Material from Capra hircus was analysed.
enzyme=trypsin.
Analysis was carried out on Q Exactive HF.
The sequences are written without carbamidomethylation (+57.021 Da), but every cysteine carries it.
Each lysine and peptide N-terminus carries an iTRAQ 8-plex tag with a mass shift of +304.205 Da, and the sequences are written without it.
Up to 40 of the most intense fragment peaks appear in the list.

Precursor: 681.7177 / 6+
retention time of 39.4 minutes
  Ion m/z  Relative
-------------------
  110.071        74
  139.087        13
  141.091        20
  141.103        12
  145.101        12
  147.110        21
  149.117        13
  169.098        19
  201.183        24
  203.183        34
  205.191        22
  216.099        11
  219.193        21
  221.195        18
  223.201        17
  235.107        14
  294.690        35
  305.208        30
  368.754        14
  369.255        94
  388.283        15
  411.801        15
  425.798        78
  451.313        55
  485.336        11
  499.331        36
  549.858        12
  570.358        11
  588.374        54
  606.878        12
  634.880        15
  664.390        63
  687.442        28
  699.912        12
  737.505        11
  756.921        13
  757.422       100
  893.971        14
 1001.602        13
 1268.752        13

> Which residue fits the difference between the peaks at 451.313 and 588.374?
The spacing comes out at 137.061. That corresponds to histidine (H), residue mass 137.059.

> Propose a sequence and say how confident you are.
{"KIFTNDADFSGITNDHKPAVSQVVHK": "99%"}

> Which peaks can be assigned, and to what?
110.071 [imm H], 169.098 [int(PA)], 216.099 [int(TN)], 235.107 [int(FS)], 294.690 [y2²⁺], 305.208 [intact tag], 369.255 [b1²⁺], 425.798 [b2²⁺], 451.313 [y1], 499.331 [b3²⁺], 549.858 [b4²⁺], 570.358 [y2-H2O], 588.374 [y2], 606.878 [b5²⁺], 634.880 [y9²⁺], 664.390 [b6²⁺], 687.442 [y3], 699.912 [b7²⁺], 737.505 [b1], 757.422 [b8²⁺], 893.971 [b11-H2O²⁺], 1001.602 [y6], 1268.752 [y9]

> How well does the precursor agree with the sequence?
The calculated value is m/z 681.7203, and the resulting error is -3.8 ppm.

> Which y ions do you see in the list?
y1, y2, y3, y6 and y9.